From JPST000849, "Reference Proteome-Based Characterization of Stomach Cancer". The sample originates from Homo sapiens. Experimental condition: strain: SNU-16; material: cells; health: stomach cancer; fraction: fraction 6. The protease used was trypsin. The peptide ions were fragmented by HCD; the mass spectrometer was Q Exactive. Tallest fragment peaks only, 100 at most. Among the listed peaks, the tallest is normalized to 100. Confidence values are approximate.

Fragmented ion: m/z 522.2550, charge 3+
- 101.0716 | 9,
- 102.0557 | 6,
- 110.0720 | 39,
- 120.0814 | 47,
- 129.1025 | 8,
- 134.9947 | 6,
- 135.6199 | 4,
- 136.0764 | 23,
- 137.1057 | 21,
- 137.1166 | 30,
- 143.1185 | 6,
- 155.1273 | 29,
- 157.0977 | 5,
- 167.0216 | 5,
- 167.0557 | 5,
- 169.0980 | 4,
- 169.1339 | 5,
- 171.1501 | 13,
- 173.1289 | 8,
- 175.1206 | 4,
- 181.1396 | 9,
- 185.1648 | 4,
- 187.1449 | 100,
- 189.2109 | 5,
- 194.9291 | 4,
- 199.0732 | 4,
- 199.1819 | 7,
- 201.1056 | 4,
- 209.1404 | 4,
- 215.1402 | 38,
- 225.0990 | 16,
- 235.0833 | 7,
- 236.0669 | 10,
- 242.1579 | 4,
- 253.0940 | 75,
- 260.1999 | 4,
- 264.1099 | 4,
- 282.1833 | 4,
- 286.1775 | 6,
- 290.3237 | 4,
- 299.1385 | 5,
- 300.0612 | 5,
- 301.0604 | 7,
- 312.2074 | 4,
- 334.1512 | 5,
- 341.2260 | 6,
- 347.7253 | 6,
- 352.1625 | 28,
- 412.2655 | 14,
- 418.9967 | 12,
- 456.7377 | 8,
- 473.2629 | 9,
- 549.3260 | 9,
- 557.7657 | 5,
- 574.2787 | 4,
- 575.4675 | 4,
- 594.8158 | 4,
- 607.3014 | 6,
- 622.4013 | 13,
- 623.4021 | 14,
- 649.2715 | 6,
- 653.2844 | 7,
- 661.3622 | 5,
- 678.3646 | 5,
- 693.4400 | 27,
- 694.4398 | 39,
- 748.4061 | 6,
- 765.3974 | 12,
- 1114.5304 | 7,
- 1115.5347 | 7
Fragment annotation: 155.1273 is y1, 412.2655 is y4, 549.3260 is y5, 678.3646 is y6, 765.3974 is y7, 456.7377 is y8(2+), 1114.5304 is y10, 557.7657 is y10(2+), 607.3014 is y11(2+), 253.0940 is b2, 352.1625 is b3, 653.2844 is b6, 649.2715 is b12(2+), 137.1166 is y1-H2O, 235.0833 is b2-H2O, 334.1512 is b3-H2O, 225.0990 is a2, 286.1775 is VVS internal, 102.0557 is imm(E), 110.0720 is imm(H), 120.0814 is imm(F), 1115.5347 is y10 iso1
Potential peptides:
1) DHVVSDFSEHGSLK[Label:13C(6)15N(2)] 99%
PTMs: a heavy SILAC label on K14 | Molecular formula: C61[13C]6H101N17[15N]2O24 | Monoisotopic mass: 1563.7409 Da | Explained intensity: 42% | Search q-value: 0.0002 | Source protein: Delta-1-pyrroline-5-carboxylate synthase (ALDH18A1, P54886) | Residues: 768-781 | Order taken from the database: D1-H2, S5-D6, G11-S12